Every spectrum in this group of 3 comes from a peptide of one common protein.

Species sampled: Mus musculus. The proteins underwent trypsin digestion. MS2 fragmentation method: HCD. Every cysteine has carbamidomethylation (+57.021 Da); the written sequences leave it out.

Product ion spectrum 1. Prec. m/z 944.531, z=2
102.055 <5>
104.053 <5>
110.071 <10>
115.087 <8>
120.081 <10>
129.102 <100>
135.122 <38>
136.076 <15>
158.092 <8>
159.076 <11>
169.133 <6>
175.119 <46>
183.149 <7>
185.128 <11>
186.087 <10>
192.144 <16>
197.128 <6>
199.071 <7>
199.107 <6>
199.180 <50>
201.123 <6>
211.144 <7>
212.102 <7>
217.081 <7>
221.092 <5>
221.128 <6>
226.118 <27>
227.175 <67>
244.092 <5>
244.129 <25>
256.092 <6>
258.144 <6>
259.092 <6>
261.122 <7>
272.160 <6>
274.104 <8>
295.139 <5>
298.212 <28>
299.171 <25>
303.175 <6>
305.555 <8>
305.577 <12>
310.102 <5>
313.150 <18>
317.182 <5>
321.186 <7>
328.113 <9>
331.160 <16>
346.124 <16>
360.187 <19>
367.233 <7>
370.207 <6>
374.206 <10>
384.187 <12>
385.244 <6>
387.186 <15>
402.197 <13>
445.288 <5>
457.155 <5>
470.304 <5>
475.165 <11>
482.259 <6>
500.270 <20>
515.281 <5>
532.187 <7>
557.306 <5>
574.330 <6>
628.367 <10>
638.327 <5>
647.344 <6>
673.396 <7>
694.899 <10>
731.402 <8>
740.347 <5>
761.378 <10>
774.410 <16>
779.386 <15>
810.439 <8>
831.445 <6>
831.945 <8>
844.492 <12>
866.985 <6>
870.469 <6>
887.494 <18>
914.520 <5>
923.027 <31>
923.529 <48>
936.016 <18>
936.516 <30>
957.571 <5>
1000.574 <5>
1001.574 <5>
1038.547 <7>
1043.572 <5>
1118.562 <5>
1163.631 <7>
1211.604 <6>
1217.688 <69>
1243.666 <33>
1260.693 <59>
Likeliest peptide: ILASDKPYILAEELR[+0.9840]R
Reliability: highly likely
Identified fragments:
175.12  y1
445.29  y3
574.33  y4
774.41  y6
887.49  y7
1000.57  y8
1163.63  y9
1260.69  y10
694.90  y11^2
831.45  y14^2
227.18  b2
298.21  b3
385.24  b4
500.27  b5
628.37  b6
1001.57  b9
158.09  y1-NH3
557.31  y4-NH3
1243.67  y10-NH3
367.23  b4-H2O
482.26  b5-H2O
870.47  b8-H2O
199.18  a2
936.02  prec-NH3^2
256.09  int(ASD-H2O)
272.16  int(LAS)
274.10  int(ASD)
313.15  int(SDK-H2O)
331.16  int(SDK)
374.21  int(PYI)
387.19  int(LASD)
402.20  int(ASDK)
102.06  immonium E
136.08  immonium Y
831.95  y14^2 isotope
936.52  prec-NH3^2 isotope

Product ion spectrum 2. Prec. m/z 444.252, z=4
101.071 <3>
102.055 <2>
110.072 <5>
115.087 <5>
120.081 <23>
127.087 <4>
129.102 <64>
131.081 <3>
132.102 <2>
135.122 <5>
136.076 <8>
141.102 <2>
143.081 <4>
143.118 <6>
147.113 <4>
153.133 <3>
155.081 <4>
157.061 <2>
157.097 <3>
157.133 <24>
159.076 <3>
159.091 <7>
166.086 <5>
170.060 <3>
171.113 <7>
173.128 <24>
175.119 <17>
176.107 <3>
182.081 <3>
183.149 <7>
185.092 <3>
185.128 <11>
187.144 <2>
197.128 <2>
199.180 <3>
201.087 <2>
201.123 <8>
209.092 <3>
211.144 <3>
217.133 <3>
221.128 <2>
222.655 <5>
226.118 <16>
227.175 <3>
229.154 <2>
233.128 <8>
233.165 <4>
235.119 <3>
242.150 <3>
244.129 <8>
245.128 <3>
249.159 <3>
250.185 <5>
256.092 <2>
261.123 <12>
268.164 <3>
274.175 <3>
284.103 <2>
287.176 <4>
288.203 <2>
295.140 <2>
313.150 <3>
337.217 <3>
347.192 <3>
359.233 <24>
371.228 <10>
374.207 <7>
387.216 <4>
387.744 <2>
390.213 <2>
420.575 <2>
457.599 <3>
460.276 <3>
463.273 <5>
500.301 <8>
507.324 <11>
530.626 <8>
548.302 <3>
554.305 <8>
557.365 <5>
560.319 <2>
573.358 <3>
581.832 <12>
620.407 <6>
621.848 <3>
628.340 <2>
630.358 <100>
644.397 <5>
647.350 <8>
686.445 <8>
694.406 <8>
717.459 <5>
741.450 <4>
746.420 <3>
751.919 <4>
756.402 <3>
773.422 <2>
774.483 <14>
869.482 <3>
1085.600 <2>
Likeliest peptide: LASDKPYILAEELRR
Reliability: almost certain
Identified fragments:
175.12  y1
222.66  y3^2
287.18  y4^2
773.42  y6
387.22  y6^2
500.30  y8^2
581.83  y9^2
630.36  y10^2
420.58  y10^3
694.41  y11^2
463.27  y11^3
751.92  y12^2
530.63  y13^3
554.31  y14^3
185.13  b2
756.40  y6-NH3
869.48  y7-NH3
621.85  y10-NH3^2
157.13  a2
374.21  int(PYI)
102.06  immonium E
136.08  immonium Y

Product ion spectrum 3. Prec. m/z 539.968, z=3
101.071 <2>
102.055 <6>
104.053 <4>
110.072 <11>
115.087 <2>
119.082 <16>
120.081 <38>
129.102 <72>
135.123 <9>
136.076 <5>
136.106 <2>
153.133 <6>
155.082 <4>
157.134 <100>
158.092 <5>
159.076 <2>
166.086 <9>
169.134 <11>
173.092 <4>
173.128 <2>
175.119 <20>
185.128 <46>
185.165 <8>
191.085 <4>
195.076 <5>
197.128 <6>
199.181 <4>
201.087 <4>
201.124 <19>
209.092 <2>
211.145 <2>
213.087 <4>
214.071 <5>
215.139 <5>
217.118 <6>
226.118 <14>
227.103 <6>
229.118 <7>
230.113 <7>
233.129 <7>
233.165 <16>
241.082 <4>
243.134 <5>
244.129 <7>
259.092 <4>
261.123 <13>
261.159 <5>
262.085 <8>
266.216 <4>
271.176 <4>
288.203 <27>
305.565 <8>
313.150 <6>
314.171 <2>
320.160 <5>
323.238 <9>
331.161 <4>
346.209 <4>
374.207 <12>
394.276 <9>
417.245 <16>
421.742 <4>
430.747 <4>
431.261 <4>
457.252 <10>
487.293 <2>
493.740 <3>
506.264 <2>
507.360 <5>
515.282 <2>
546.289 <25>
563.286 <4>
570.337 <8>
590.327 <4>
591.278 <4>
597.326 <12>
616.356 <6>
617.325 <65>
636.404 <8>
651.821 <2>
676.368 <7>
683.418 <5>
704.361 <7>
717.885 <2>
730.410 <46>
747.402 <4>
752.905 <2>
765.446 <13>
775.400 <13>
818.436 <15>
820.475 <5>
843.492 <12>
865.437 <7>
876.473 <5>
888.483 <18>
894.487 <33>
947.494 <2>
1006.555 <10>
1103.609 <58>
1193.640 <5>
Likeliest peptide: LASDKPYILAEELR
Reliability: almost certain
Identified fragments:
175.12  y1
288.20  y2
417.25  y3
546.29  y4
617.33  y5
730.41  y6
843.49  y7
1006.56  y8
1103.61  y9
616.36  y10^2
752.91  y13^2
185.13  b2
515.28  b5
775.40  b7
888.48  b8
158.09  y1-NH3
271.18  y2-NH3
157.13  a2
747.40  a7
159.08  int(AS)
173.09  int(AE-CO)
201.09  int(AE)
215.14  int(EL-CO)
233.13  int(PY-CO)
241.08  int(EE-H2O)
243.13  int(EL)
244.13  int(DK)
259.09  int(EE)
261.12  int(PY)
313.15  int(SDK-H2O)
314.17  int(LAE)
331.16  int(SDK)
374.21  int(PYI)
487.29  int(PYIL)
102.06  immonium E
136.08  immonium Y

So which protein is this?
Alpha-actinin-2 (Actn2, Q9JI91).

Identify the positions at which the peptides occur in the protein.
ILASDKPYILAEELRR (837-852), LASDKPYILAEELR (838-851), LASDKPYILAEELRR (838-852).

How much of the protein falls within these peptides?
Sequence coverage is 2% (16 of 894 residues).